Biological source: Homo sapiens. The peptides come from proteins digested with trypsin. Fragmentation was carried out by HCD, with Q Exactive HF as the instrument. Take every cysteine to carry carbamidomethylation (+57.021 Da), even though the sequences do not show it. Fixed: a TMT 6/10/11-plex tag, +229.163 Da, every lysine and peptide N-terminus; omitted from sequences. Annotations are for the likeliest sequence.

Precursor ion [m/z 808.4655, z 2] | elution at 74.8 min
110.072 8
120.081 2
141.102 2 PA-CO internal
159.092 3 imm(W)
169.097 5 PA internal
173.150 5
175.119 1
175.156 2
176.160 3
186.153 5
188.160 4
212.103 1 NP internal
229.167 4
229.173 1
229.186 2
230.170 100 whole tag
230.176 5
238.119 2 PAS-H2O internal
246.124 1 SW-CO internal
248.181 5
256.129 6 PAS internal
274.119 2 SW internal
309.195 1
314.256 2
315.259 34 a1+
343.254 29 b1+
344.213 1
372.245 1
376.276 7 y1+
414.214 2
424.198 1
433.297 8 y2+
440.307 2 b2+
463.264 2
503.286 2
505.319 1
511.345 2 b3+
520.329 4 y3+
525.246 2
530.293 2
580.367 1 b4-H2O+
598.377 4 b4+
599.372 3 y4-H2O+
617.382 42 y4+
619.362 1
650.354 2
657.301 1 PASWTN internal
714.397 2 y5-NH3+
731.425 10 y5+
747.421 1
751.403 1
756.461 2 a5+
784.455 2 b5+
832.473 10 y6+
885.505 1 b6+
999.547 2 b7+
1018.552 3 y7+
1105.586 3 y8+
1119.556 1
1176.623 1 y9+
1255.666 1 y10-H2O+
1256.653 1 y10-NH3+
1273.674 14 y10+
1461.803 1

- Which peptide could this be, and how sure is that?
  IPASWTNPSGK (prob. 0.99)

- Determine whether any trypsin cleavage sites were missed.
  None.